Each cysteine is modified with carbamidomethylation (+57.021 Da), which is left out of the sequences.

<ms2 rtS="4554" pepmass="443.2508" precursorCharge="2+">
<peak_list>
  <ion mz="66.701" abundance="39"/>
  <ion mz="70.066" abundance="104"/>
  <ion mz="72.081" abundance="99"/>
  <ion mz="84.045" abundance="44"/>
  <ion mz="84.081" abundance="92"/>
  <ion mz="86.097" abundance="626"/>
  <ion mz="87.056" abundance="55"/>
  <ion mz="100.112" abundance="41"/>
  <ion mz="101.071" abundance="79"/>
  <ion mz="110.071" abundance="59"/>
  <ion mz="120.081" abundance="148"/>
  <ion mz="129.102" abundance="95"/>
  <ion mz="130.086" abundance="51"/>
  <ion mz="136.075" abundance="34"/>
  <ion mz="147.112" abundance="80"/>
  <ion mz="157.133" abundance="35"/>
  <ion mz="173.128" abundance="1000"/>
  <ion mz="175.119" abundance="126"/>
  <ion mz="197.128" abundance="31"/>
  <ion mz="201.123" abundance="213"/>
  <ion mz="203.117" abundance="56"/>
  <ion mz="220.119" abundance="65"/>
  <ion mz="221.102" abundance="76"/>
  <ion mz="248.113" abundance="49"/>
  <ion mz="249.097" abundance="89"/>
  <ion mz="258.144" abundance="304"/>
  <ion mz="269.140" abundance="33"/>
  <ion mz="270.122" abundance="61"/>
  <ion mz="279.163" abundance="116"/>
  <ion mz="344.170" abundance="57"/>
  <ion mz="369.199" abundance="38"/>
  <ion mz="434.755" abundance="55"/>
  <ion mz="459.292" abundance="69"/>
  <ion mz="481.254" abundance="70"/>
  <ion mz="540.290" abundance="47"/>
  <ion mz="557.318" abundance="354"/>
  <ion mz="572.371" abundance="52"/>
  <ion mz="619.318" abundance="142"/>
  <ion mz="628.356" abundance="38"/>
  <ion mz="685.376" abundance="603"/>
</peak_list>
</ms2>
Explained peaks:
175.119	y1 +R
557.318	y4 +PVW
279.163	y4(2+)
628.356	y5 +A
685.376	y6 +G
201.123	b2 +SL
258.144	b3 +G
344.170	y2-NH3
540.290	y4-NH3
173.128	a2
197.128	int PV
70.066	immonium P
72.081	immonium V
86.097	immonium L/I
Likeliest peptide: SLGAPVWR
Conf.: 99%
Chemical formula: C41H64N12O10
Calculated mass: 884.4868 Da
Bonds covered: 4 of 7
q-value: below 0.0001
Observed mass: 884.487 Da

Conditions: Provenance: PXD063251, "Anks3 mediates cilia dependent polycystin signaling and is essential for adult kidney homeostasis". The sample comes from Mus musculus. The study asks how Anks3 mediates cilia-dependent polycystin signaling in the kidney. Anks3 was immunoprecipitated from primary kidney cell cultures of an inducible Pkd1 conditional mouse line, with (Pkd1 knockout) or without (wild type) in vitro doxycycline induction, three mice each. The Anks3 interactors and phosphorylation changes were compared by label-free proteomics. Proteolytic enzyme: trypsin. Note that the instrument was Q Exactive Plus.